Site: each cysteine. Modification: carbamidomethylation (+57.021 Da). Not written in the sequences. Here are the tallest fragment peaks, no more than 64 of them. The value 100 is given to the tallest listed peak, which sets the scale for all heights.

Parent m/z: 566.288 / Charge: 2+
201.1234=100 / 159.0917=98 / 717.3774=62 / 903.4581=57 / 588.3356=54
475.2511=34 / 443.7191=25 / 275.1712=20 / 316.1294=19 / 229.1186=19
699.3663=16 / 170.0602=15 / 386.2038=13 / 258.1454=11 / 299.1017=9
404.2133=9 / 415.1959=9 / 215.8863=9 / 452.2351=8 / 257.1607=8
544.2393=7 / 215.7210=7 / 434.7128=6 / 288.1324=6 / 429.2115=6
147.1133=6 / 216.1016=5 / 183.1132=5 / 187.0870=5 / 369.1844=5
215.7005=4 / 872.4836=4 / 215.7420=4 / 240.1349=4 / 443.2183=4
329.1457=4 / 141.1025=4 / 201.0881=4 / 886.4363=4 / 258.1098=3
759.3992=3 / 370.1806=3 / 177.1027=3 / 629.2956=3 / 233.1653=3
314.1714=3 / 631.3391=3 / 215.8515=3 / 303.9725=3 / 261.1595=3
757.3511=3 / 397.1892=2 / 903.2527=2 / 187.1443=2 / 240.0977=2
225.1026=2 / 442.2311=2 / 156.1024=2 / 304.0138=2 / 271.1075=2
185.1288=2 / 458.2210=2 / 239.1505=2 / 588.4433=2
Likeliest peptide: DLWELAEQK
Reliability: 0.99
Other possibilities: none
Mods: none
Explained intensity: 82%
Bonds covered: 7 of 8
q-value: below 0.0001
Taxon: Bos taurus
Precursor neutral mass: 1130.561 Da
Fragment assignments: 147.11 -> y1, 159.09 -> imm W, 185.13 -> int. LA, 201.09 -> int. AE, 201.12 -> a2, 229.12 -> b2, 240.10 -> int. EQ-H2O, 257.16 -> y2-H2O, 258.11 -> int. EQ, 258.15 -> y2-NH3, 275.17 -> y2, 288.13 -> int. WE-CO, 314.17 -> int. ELA, 316.13 -> int. WE, 329.15 -> int. AEQ, 386.20 -> y3-H2O, 397.19 -> b3-H2O, 404.21 -> y3, 415.20 -> b3, 429.21 -> int. LWE, 442.23 -> int. LAEQ, 443.72 -> y7-NH3 2+, 452.24 -> y7 2+, 458.22 -> y4-NH3, 475.25 -> y4, 544.24 -> b4, 588.34 -> y5, 699.37 -> y6-H2O, 717.38 -> y6, 886.44 -> y7-NH3, 903.46 -> y7

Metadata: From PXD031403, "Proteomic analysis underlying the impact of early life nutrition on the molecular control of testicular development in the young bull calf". Derived from Bos taurus. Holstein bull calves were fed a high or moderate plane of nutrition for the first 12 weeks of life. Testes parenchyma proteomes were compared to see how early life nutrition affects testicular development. Experimental condition: material: testes parenchyma. The protein sample was treated with trypsin for digestion. The instrument was Q Exactive, and the fragmentation method was HCD.